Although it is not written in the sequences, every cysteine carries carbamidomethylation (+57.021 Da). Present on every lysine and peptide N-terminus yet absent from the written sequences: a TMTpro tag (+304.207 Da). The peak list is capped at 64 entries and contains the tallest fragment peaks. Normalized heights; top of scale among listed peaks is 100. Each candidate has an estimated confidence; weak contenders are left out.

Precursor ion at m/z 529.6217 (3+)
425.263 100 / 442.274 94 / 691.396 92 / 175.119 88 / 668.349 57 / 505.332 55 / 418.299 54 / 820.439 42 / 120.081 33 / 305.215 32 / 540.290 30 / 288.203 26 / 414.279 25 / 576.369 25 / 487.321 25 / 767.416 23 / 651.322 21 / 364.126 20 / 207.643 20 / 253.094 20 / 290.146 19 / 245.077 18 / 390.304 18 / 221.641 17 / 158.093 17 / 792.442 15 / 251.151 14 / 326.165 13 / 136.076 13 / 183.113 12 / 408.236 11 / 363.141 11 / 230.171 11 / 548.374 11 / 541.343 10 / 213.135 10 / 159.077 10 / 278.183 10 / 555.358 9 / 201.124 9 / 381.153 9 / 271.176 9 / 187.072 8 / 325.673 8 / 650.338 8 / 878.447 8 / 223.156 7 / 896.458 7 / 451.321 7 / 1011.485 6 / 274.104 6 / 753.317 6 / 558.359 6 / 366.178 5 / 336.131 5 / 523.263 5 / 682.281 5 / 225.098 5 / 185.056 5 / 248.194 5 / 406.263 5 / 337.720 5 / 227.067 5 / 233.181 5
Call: LSADEVQDHLR [confident, 99%]
Precursor error: +3.0 ppm
Matched intensity: 71%
Bond coverage: 10 of 10
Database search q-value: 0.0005
From protein: Ketimine reductase mu-crystallin (Crym, Q9QYU4)
Location: 8-18
Taxon: Rattus norvegicus
Neutral mass: 1585.843 Da
Stretches of unproven order: none
Assigned peaks: y1-NH3+ 158.093 | SA internal 159.077 | y1+ 175.119 | AD internal 187.072 | y3++ 213.135 | HL-CO internal 223.156 | DH-CO internal 225.098 | DE-H2O internal 227.067 | DE internal 245.077 | HL internal 251.151 | DH internal 253.094 | y2-NH3+ 271.176 | SAD internal 274.104 | y2+ 288.203 | intact tag 305.215 | y5-H2O++ 325.673 | y5-NH3++ 326.165 | DHL internal 366.178 | QDH internal 381.153 | a1+ 390.304 | y3-NH3+ 408.236 | b1+ 418.299 | y3+ 425.263 | b2-H2O+ 487.321 | b2+ 505.332 | y4-NH3+ 523.263 | y4+ 540.290 | a3+ 548.374 | b3-H2O+ 558.359 | b3+ 576.369 | y5-NH3+ 651.322 | y5+ 668.349 | b4+ 691.396 | y6+ 767.416 | a5+ 792.442 | b5+ 820.439 | y7-H2O+ 878.447 | y7+ 896.458 | y8+ 1011.485

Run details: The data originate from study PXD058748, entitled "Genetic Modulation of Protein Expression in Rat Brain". The origin of the sample is Rattus norvegicus. The sample: material: whole brain. The proteins were cleaved with trypsin. Measured on Orbitrap Fusion (HCD).